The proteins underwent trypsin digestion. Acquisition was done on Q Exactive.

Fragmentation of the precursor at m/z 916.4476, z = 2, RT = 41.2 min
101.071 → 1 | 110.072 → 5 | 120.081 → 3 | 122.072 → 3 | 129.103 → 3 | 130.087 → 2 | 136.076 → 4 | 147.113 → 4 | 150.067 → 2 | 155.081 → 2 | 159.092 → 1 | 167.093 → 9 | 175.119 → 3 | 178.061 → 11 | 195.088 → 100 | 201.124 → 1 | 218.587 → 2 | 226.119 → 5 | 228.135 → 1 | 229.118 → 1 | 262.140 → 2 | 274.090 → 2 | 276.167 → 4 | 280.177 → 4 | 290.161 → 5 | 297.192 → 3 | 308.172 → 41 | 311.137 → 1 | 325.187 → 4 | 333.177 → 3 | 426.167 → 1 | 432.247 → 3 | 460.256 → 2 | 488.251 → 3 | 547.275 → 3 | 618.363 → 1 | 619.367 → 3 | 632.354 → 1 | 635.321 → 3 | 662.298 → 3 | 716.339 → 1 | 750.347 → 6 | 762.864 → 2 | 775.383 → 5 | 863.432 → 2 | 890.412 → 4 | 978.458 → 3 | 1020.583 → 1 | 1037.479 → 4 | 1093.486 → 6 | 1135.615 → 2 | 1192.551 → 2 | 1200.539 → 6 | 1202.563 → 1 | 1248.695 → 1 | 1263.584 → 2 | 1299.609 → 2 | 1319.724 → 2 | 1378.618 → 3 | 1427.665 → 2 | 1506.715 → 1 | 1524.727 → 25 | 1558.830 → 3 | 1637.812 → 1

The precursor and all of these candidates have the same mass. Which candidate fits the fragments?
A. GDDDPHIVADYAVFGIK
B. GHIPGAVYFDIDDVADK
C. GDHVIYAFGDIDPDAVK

Which one? B, GHIPGAVYFDIDDVADK.

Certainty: very high, 99%
Labelled peaks:
147.113	y1
262.140	y2
333.177	y3
432.247	y4
547.275	y5
662.298	y6
775.383	y7
890.412	y8
1037.479	y9
1200.539	y10
1299.609	y11
1427.665	y13
1524.727	y14
762.864	y14 2+
1637.812	y15
195.088	b2
308.172	b3
632.354	b7
129.103	y1-H2O
130.087	y1-NH3
1506.715	y14-H2O
290.161	b3-H2O
167.093	a2
280.177	a3
155.081	PG internal
201.124	DI-CO internal
226.119	PGA internal
228.135	GAV internal
229.118	DI internal
311.137	YF internal
325.187	PGAV internal
426.167	YFD internal
488.251	PGAVY internal
635.321	PGAVYF internal
110.072	immonium H
120.081	immonium F
136.076	immonium Y